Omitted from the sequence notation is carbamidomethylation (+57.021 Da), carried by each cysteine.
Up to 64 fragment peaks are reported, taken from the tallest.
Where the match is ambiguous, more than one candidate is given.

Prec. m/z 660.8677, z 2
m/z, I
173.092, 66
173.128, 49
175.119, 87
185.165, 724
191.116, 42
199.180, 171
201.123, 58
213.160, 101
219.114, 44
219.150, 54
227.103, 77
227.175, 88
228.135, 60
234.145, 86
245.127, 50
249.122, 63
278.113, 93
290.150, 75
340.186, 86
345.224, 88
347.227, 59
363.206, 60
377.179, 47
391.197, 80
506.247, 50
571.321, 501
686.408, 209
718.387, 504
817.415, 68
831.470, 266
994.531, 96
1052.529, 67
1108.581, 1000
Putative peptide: LVGGYLFPEIGR 99%
Mods: none | Elemental formula: C63H97N15O16 | Calculated monoisotopic mass: 1319.7238 Da | Precursor error: -2.2 ppm | Backbone bonds with an ion: 7 of 11 | Order not shown by the fragments: L1-V2, P8-E9, I10-G11
Peaks accounted for: 175.119 = y1, 185.165 = a2, 213.160 = b2, 227.103 = internal PE, 245.127 = internal FP, 278.113 = internal GGY, 340.186 = internal PEI, 345.224 = y3, 377.179 = internal VGGY, 391.197 = internal GGYL, 571.321 = y5, 718.387 = y6, 831.470 = y7, 994.531 = y8, 1108.581 = y10

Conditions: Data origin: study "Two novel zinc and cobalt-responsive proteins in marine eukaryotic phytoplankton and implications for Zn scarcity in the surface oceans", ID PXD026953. Sample conditions: organism: Thalassiosira pseudonana; strain: CCMP1335; material: whole cells; treatment: cobalt added (no zinc); time: log phase; medium: EDTA-buffered trace metal seawater medium. Protease: trypsin. The peptides were measured on Q Exactive.